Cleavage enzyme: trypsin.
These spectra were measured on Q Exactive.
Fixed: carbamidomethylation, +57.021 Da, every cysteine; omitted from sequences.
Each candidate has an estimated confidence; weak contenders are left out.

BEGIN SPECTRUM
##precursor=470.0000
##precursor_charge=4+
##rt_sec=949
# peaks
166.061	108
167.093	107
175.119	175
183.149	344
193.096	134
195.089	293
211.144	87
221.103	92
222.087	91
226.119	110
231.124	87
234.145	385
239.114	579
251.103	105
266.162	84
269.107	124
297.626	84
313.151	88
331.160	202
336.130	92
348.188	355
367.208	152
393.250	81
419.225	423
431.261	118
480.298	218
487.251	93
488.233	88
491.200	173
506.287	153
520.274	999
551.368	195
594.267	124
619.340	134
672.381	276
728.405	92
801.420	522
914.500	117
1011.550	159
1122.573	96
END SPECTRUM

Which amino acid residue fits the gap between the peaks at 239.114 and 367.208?
The step is 128.094; lysine (K) has residue mass 128.095 and matches it.

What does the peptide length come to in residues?
It has 17 residues.

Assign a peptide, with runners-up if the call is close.
1. THKIVADKDYSVTANSK: firm, 99%

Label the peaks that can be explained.
221.103 is b2-18, 234.145 is y2, 239.114 is b2, 251.103 is internal-YS, 266.162 is internal-HK, 331.160 is y3-17, 348.188 is y3, 367.208 is b3, 419.225 is y4, 480.298 is b4, 520.274 is y5, 619.340 is y6

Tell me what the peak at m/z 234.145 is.
The peak at m/z 234.145 is the ion y2, which here means the last 2 residues (SK), charge 1+.

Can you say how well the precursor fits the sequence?
Calculated m/z 469.9995 implies an error of +1.0 ppm.

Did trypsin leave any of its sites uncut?
2, namely after K3 and K8.

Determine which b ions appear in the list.
b2, b3 and b4.